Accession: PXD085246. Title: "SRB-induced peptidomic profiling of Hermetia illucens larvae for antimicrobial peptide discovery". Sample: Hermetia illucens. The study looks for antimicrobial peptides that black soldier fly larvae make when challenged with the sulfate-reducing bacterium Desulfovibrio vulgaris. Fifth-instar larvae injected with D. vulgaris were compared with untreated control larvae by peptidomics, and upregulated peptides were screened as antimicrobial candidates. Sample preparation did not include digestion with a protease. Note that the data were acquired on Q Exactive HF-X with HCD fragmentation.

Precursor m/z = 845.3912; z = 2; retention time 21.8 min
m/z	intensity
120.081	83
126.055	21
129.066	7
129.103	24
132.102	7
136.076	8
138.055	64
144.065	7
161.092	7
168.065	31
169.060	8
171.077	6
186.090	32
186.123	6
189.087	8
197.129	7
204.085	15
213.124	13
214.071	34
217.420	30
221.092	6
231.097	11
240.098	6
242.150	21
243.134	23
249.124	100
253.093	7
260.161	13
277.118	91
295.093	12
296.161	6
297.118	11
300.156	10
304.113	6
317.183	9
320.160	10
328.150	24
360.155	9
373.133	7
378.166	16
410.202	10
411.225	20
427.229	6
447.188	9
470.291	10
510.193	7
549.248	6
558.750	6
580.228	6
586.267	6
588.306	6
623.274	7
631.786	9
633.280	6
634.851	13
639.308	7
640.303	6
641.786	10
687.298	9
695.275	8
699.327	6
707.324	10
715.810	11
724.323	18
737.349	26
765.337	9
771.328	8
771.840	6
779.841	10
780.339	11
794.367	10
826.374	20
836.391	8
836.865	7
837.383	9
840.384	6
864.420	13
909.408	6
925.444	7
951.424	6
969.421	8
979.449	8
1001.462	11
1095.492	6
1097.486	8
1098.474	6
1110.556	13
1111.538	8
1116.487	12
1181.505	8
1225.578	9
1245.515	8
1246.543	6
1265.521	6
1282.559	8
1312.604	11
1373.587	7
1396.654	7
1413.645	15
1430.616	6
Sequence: FETSDGKVHDEQGQL (99%)
Molecular formula: C71H108N20O28
Intensity explained: 54%
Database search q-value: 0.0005
Source protein: Uncharacterized protein (HERILL_LOCUS6160, A0A7R8UMF6)
Protein's organism: Hermetia illucens
Neutral mass: 1688.768 Da
Order not shown by the fragments: F1-E2, G6-K7
Explained peaks:
| m/z | ion |
|---|---|
| 120.081 | imm. F |
| 132.102 | y1 |
| 161.092 | internal-TS-CO |
| 171.077 | internal-TS-H2O |
| 186.123 | internal-GK |
| 189.087 | internal-TS |
| 231.097 | internal-ET |
| 242.150 | y2-H2O |
| 243.134 | y2-NH3 |
| 249.124 | a2 |
| 253.093 | internal-HD |
| 260.161 | y2 |
| 277.118 | b2 |
| 300.156 | y3-NH3 |
| 304.113 | internal-TSD |
| 317.183 | y3 |
| 360.155 | b3-H2O |
| 373.133 | internal-DEQ |
| 378.166 | b3 |
| 427.229 | y4-H2O |
| 447.188 | b4-H2O |
| 510.193 | internal-HDEQ |
| 558.750 | b10++ |
| 580.228 | b5 |
| 623.274 | b11++ |
| 687.298 | b12++ |
| 707.324 | y13++ |
| 715.810 | b13++ |
| 737.349 | a7 |
| 765.337 | b7 |
| 771.328 | b14-NH3++ |
| 779.841 | b14++ |
| 780.339 | b14++ isotope |
| 826.374 | y7 |
| 836.391 | p-H2O++ |
| 836.865 | p-NH3++ |
| 864.420 | b8 |
| 925.444 | y8 |
| 1001.462 | b9 |
| 1098.474 | b10-H2O |
| 1110.556 | y10 |
| 1116.487 | b10 |
| 1225.578 | y11 |
| 1245.515 | b11 |
| 1312.604 | y12 |
| 1373.587 | b12 |
| 1396.654 | y13-NH3 |
| 1413.645 | y13 |
| 1430.616 | b13 |